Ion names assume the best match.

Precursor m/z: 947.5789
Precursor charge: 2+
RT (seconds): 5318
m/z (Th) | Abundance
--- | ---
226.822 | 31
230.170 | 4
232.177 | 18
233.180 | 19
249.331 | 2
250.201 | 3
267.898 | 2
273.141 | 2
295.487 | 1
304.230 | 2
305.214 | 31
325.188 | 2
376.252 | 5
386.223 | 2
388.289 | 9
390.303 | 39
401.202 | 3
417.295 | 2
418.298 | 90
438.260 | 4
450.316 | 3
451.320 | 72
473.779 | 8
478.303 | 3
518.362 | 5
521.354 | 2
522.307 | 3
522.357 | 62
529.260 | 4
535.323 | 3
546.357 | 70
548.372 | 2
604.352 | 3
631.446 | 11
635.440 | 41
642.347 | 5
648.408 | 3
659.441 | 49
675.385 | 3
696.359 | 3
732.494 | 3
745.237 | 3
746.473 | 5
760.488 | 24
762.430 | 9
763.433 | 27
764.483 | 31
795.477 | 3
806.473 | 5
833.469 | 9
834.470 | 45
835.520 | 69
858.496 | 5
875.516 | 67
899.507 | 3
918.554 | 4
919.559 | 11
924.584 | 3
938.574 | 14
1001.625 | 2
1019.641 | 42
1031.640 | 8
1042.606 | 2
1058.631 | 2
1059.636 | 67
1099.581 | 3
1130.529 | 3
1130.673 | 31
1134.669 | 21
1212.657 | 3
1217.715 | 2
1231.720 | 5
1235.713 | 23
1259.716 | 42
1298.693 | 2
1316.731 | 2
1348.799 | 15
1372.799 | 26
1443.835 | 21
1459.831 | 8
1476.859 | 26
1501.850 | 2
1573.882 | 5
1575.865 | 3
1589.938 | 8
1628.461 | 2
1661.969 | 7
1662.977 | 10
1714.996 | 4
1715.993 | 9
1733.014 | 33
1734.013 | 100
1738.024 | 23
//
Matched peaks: 305.214 -> tag ion, 390.303 -> a1, 401.202 -> int LTDA, 418.298 -> b1, 451.320 -> y1, 518.362 -> a2, 522.357 -> y2, 546.357 -> b2, 631.446 -> a3, 635.440 -> y3, 659.441 -> b3, 732.494 -> a4, 746.473 -> y4-H2O, 760.488 -> b4, 764.483 -> y4, 835.520 -> y5, 858.496 -> b5-NH3, 875.516 -> b5, 938.574 -> prec-H2O++, 1001.625 -> y7-H2O, 1019.641 -> y7, 1031.640 -> a7, 1042.606 -> b7-NH3, 1059.636 -> b7, 1130.673 -> b8, 1134.669 -> y8, 1217.715 -> y9-H2O, 1231.720 -> a9, 1235.713 -> y9, 1259.716 -> b9, 1348.799 -> y10, 1372.799 -> b10, 1443.835 -> b11, 1459.831 -> y11-NH3, 1476.859 -> y11
Putative peptide: (+304.21)-IQLTDAIAELAK(+304.21)
Confidence: very high
Calculated monoisotopic mass: 1893.1432 Da | Precursor error: +0.0 ppm | Explained intensity: 67%

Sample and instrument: Enzyme used for proteolysis: trypsin. The peptides were measured on Orbitrap Fusion Lumos.